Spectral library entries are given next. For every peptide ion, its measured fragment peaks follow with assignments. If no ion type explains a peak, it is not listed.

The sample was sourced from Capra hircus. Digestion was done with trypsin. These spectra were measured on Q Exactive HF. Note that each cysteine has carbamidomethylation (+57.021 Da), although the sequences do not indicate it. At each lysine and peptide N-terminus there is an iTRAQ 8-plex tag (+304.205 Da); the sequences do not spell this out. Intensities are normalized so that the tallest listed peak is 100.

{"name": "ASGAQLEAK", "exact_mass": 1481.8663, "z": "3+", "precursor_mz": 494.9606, "peak_mz": [101.07,102.05,129.07,200.10,243.13,305.21,376.25,445.27,451.31,463.28,502.29,520.30,522.35,563.34,591.34,633.39,651.39,691.40,719.39,764.48,832.48], "relInt": [48,23,12,7,10,12,44,10,50,18,20,100,57,28,72,13,25,18,94,10,7], "assignment": ["Imm-Q","Imm-E","int GA","int AQ","int LE","cleaved tag","b1","b2-H2O","y1","b2","b3-H2O","b3","y2","a4","b4","y3-H2O","y3","a5","b5","y4","b6"]}
Chance of being right: 99%

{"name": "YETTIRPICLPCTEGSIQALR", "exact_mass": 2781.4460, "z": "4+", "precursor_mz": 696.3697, "peak_mz": [102.05,133.04,136.08,175.12,230.10,258.09,305.21,359.24,468.27,487.30,534.81,597.31,600.39,639.87,640.37,687.42,719.89,720.39,744.44,776.43,776.93,855.47,873.48,974.53,1134.56,1231.61], "relInt": [23,35,13,45,29,18,12,22,42,42,14,26,19,30,31,15,84,100,79,27,43,13,39,38,18,12], "assignment": ["Imm-E","Imm-C(cam)","Imm-Y","y1","int PC-CO","int PC","cleaved tag","y3","b1","y4","b6^2+","b2","y5","b8^2+","b8^2+ isotope","y6","b9^2+","b9^2+ isotope","y7","b10^2+","b10^2+ isotope","y8-H2O","y8","y9","y10","y11"]}
Chance of being right: 99%

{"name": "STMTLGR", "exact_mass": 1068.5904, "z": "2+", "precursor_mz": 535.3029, "peak_mz": [104.05,112.09,158.09,175.12,215.11,305.21,493.29,624.33,678.36,707.37], "relInt": [19,25,35,100,15,27,17,13,14,17], "assignment": ["Imm-M","Imm-R-NH3","y1-NH3","y1","y2-NH3","cleaved tag","b2","b3","y6","b4-H2O"]}
Chance of being right: 98%

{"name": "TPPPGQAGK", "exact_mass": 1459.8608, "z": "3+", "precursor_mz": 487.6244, "peak_mz": [101.07,252.13,283.14,305.21,349.19,406.26,431.26,451.31,477.24,479.78,508.34,579.37,764.45,861.51], "relInt": [19,9,16,15,14,100,10,13,10,26,49,29,15,14], "assignment": ["Imm-Q","int PPG","int PGQ","cleaved tag","int PPPG","b1","y6^2+","y1","int PPPGQ","y7^2+","y2","y3","y5","y6"]}
Chance of being right: 99%

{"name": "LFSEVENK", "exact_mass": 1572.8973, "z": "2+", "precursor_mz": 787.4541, "peak_mz": [102.06,305.21,418.29,451.32,565.36,652.40,781.44,880.50,1009.55], "relInt": [21,71,100,48,44,19,37,18,25], "assignment": ["Imm-E","cleaved tag","b1","y1","b2","b3","b4","b5","b6"]}
Chance of being right: 99%

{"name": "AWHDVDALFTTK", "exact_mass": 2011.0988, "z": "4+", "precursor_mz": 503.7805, "peak_mz": [110.07,159.09,253.09,305.21,330.13,350.20,376.25,407.71,451.31,457.24,505.75,514.76,534.33,550.28,552.36,562.32,653.41], "relInt": [33,7,6,8,6,16,27,76,34,12,5,100,9,30,17,15,6], "assignment": ["Imm-H","Imm-W","int HD","cleaved tag","int DVD","b3^2+","b1","b4^2+","y1","b5^2+","b6-H2O^2+","b6^2+","a2","b7^2+","y2","b2","y3"]}
Chance of being right: 99%